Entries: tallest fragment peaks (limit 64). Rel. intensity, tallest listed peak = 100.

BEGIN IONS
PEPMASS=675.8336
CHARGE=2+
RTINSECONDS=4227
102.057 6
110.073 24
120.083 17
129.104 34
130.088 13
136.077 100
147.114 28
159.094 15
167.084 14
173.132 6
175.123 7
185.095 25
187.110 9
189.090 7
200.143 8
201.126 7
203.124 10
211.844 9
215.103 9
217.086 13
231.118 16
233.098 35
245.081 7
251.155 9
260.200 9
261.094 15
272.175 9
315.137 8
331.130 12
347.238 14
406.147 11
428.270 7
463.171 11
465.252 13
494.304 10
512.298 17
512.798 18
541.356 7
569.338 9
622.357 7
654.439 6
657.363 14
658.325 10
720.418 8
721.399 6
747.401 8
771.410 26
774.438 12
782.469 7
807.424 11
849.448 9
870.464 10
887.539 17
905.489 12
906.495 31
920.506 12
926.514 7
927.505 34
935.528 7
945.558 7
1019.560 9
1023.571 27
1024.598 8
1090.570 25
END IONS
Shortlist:
1. EMYGVNYFSIK	very strong, 99%
Formula: C63H91N13O18S
Precursor mass error: +14.9 ppm
Intensity explained: 43%
Bonds covered: 8 of 10
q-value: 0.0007
From protein: Moesin (MSN, P26038)
Neutral mass: 1349.653 Da
Fragment annotation: 147.114 y1+, 260.200 y2+, 347.238 y3+, 494.304 y4+, 657.363 y5+, 771.410 y6+, 927.505 y8+, 1090.570 y9+, 261.094 b2+, 129.104 y1-H2O+, 130.088 y1-NH3+, 406.147 b3-H2O+, 463.171 b4-H2O+, 102.057 a1+, 233.098 a2+, 120.083 imm. F, 136.077 imm. Y

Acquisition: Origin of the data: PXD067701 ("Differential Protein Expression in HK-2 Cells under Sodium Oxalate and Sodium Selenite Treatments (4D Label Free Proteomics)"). The sample is from Homo sapiens. Experimental condition: strain: HK-2; material: cells. Protease used: trypsin. Mass spectrometer: Q Exactive. Fragmentation method: HCD.